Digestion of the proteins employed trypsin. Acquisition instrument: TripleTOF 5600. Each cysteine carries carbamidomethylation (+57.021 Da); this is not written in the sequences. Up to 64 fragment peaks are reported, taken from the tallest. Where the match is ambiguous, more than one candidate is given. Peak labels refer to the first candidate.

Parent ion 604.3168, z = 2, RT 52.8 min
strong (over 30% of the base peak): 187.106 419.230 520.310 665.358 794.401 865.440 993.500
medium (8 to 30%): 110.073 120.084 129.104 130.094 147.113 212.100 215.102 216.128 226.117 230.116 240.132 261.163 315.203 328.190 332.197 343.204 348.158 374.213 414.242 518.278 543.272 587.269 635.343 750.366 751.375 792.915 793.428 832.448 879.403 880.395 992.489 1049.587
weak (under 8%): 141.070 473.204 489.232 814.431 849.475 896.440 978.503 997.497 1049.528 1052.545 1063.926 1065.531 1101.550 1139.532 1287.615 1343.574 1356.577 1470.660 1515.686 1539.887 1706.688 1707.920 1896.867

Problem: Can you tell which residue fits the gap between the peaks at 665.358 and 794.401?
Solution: The gap equals 129.043 and corresponds to glutamate (E), which has a residue mass of 129.043.

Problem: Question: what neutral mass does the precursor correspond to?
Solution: From (m/z − 1.00728) × 2 we get 1206.619 Da.

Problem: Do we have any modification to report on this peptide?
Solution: Nope.

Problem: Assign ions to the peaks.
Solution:
147.11	y1
332.20	y3
419.23	y4
665.36	y6
794.40	y7
865.44	y8
230.12	b3
343.20	b4
414.24	b5
543.27	b6
129.10	y1-H2O
212.10	b3-H2O
315.20	a4
348.16	internal AEF

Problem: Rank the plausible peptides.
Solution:
- ASAIAEFVSANK - 0.99

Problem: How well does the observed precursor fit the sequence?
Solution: Error -4.5 ppm vs. calculated m/z 604.3195.

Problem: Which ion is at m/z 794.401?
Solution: Peak at m/z 794.401, assigned y7: the last 7 residues (EFVSANK), charge 1+.